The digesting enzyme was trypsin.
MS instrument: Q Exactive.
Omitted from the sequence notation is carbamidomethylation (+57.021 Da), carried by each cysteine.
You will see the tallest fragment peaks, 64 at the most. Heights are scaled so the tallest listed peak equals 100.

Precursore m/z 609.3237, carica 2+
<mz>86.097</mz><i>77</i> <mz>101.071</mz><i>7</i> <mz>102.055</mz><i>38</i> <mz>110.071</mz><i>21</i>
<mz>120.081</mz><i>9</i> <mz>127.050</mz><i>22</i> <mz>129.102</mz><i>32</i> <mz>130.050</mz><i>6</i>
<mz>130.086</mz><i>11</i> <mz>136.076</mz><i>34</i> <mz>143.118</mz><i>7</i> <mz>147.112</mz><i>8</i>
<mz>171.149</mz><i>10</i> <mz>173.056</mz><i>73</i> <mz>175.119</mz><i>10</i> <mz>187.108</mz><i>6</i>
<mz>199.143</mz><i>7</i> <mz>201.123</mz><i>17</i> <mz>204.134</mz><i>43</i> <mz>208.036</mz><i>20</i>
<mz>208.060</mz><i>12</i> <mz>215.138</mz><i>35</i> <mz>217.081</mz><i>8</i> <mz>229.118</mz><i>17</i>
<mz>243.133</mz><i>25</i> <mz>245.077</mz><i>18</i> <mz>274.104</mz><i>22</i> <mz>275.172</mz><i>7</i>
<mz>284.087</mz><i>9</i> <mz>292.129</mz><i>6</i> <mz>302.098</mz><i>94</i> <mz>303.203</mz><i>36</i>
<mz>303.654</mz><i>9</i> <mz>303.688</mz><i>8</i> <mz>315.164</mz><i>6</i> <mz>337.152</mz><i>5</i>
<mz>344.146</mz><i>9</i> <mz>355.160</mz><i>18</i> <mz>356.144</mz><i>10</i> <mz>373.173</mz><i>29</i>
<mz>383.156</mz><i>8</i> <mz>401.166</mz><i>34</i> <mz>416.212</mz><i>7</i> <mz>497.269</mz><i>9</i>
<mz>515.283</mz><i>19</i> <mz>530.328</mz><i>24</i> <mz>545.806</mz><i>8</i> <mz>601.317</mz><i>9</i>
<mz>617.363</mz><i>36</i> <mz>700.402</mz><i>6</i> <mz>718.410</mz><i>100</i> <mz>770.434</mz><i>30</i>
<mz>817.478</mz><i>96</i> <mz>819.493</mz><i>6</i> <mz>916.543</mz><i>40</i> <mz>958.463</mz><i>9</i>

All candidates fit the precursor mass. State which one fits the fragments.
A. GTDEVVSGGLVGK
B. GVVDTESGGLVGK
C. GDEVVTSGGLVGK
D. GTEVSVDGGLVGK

The peptide is GDEVVTSGGLVGK (C). b and y ions matched: 6 for A, 5 for B, 11 for C and 4 for D.

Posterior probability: 0.99
Peak annotations: {"86.097": "imm L/I", "102.055": "imm E", "129.102": "y1-H2O", "130.086": "y1-NH3", "147.112": "y1", "171.149": "internal VV-CO", "173.056": "b2", "187.108": "y2-NH3", "199.143": "internal VV", "201.123": "internal VT", "204.134": "y2", "217.081": "internal DE-CO", "229.118": "internal EV", "245.077": "internal DE", "274.104": "a3", "284.087": "b3-H2O", "302.098": "b3", "303.203": "y3", "315.164": "internal SGGL", "344.146": "internal DEV", "373.173": "a4", "383.156": "b4-H2O", "401.166": "b4", "530.328": "y6", "617.363": "y7", "700.402": "y8-H2O", "718.410": "y8", "817.478": "y9", "916.543": "y10"}